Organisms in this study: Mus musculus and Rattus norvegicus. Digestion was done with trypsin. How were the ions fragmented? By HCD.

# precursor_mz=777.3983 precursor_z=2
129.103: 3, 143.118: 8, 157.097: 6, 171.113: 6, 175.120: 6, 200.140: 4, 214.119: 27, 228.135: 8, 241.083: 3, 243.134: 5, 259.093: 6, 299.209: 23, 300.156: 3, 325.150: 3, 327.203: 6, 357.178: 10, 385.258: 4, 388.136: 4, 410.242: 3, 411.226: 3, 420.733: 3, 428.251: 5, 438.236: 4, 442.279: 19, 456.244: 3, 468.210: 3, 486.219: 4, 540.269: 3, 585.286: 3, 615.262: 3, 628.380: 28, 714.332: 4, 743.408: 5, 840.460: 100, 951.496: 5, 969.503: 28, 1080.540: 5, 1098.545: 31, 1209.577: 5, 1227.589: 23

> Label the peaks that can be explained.
175.120 [y1], 385.258 [y3], 442.279 [y4], 628.380 [y6], 743.408 [y7], 840.460 [y8], 420.733 [y8 2+], 969.503 [y9], 1098.545 [y10], 1227.589 [y11], 157.097 [b2], 214.119 [b3], 327.203 [b4], 456.244 [b5], 585.286 [b6], 714.332 [b7], 951.496 [y9-H2O], 1080.540 [y10-H2O], 1209.577 [y11-H2O], 438.236 [b5-H2O], 129.103 [a2], 299.209 [a4], 428.251 [a5], 143.118 [internal-GL-CO], 171.113 [internal-GL], 228.135 [internal-GGL], 241.083 [internal-EE-H2O], 243.134 [internal-LE], 259.093 [internal-EE], 300.156 [internal-GLE], 357.178 [internal-GGLE], 388.136 [internal-EEE]

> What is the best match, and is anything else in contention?
VGGLEEEPDSVGPLR
Confidence: confident, 99%

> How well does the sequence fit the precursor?
Calc. m/z 777.3939, error +5.6 ppm.

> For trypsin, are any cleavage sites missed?
No missed sites.

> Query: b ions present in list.
b2, b3, b4, b5, b6 and b7.

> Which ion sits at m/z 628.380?
m/z 628.380 = y6; the last 6 residues (SVGPLR), charge 1+.